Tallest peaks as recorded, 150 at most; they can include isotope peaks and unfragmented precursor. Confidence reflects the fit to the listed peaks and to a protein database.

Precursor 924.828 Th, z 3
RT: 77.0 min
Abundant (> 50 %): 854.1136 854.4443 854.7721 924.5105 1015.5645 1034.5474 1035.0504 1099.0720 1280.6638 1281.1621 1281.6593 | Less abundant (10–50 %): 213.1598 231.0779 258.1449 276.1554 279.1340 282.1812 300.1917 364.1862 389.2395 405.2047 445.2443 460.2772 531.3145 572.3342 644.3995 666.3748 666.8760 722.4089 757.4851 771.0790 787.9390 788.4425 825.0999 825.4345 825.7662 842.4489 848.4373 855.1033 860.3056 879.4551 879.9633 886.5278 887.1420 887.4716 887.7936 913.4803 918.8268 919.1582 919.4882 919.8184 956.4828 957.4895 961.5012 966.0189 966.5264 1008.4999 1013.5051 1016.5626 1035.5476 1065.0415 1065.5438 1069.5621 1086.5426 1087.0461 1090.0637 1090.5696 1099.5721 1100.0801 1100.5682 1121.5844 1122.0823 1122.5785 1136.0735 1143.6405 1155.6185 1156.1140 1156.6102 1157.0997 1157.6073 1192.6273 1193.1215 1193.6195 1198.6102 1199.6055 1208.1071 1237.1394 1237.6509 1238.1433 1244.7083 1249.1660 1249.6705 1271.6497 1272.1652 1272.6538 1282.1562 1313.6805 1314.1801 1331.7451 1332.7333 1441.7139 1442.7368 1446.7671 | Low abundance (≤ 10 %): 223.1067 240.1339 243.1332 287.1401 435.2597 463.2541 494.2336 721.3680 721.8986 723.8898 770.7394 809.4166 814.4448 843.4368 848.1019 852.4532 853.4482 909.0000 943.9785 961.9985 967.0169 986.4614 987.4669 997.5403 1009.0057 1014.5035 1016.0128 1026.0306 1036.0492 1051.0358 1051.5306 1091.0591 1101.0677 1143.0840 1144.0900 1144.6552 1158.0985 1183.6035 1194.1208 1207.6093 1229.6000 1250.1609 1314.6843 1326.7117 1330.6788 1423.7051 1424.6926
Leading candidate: LVSYLEHNLEKN(deam)STKEEILAALEK (almost certain, 99%)
Modified residues: deamidation on N12 | Chemical formula: C123H202N30O42 | Calculated mass: 2771.4593 Da | Backbone bonds with an ion: 22 of 23 | Order not shown by the fragments: L1-V2
Peak annotations: y2 +EK = 276.1554, y3 +L = 389.2395, y4 +A = 460.2772, y5 +A = 531.3145, y6 +L = 644.3995, y7 +I = 757.4851, y8 +E = 886.5278, y9 +E = 1015.5645, y10^2+ +K = 572.3342, y11 +T = 1244.7083, y12 +S = 1331.7451, y12^2+ = 666.3748, y13 +N(deam) = 1446.7671, y13^2+ = 723.8898, y14^2+ +K = 787.9390, y15^2+ +E = 852.4532, y16^2+ +L = 909.0000, y17^2+ +N = 966.0189, y18^2+ +H = 1034.5474, y19^2+ +E = 1099.0720, y20^2+ +L = 1155.6185, y21^2+ +Y = 1237.1394, y21^3+ = 825.0999, y22^2+ +S = 1280.6638, y22^3+ = 854.1136, b2 +LV = 213.1598, b3 +S = 300.1917, b4 +Y = 463.2541, b7 +LEH = 842.4489, b8 +N = 956.4828, b9 +L = 1069.5621, b10 +E = 1198.6102, b11 +K = 1326.7117, b12 +N(deam) = 1441.7139, b12^2+ = 721.3680, b15^2+ +STK = 879.4551, b16^2+ +E = 943.9785, b17^2+ +E = 1008.4999, b18^2+ +I = 1065.0415, b19^2+ +L = 1121.5844, b21^2+ +AA = 1192.6273, b22^2+ +L = 1249.1660, b23^2+ +E = 1313.6805, y2-H2O = 258.1449, y8-NH3^2+ = 435.2597, y18-NH3^2+ = 1026.0306, y19-H2O^2+ = 1090.0637, y22-H2O^2+ = 1271.6497, b3-H2O = 282.1812, b4-H2O = 445.2443, b12-H2O = 1423.7051, b12-NH3 = 1424.6926, b21-H2O^2+ = 1183.6035, a7 = 814.4448, parent-H2O^3+ = 918.8268, int. LE = 243.1332, int. SYL = 364.1862, int. LEHN = 494.2336, y12^2+ isotope = 666.8760, y14^2+ isotope = 788.4425, y21^3+ isotope = 825.4345, y21^3+ 2nd isotope = 825.7662, y22^3+ isotope = 854.4443, y22^3+ 2nd isotope = 854.7721, y22^3+ 3rd isotope = 855.1033, b15^2+ isotope = 879.9633, parent-H2O^3+ isotope = 919.1582, parent-H2O^3+ 2nd isotope = 919.4882, parent-H2O^3+ 3rd isotope = 919.8184, b8 isotope = 957.4895, y17^2+ isotope = 966.5264, b17^2+ isotope = 1009.0057, y9 isotope = 1016.5626, y18^2+ isotope = 1035.0504, y18^2+ 2nd isotope = 1035.5476, y18^2+ 3rd isotope = 1036.0492, b18^2+ isotope = 1065.5438, y19-H2O^2+ isotope = 1090.5696, y19^2+ isotope = 1099.5721, y19^2+ 2nd isotope = 1100.0801, b19^2+ isotope = 1122.0823, b19^2+ 2nd isotope = 1122.5785, y20^2+ isotope = 1156.1140, y20^2+ 2nd isotope = 1156.6102, b21^2+ isotope = 1193.1215, b21^2+ 2nd isotope = 1193.6195, b21^2+ 3rd isotope = 1194.1208, b10 isotope = 1199.6055, y21^2+ isotope = 1237.6509, y21^2+ 2nd isotope = 1238.1433, b22^2+ isotope = 1249.6705, y22^2+ isotope = 1281.1621, y22^2+ 2nd isotope = 1281.6593, y22^2+ 3rd isotope = 1282.1562, b23^2+ isotope = 1314.1801, b23^2+ 2nd isotope = 1314.6843

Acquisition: Sample: Cricetulus griseus. The study characterises the cell surface proteome (surfaceome) of Chinese hamster ovary (CHO) production cells by cell surface capture of N-glycoproteins, combined with mRNA expression data, to find growth and survival signaling receptors and ligands. It is a descriptive inventory without experimental groups. Cell surface glycans oxidised with periodate, labelled with biocytin hydrazide; lysis, trypsin digestion, streptavidin capture of glycopeptides, PNGaseF release; nano-LC-ESI-MS/MS on Q Exactive HF-X. Experimental condition: strain: CHO cells; material: cells; extract: cell surface capture N-glycopeptides (biotin hydrazide, streptavidin, PNGaseF release). Digested with trypsin. The peptides were measured on Q Exactive HF-X.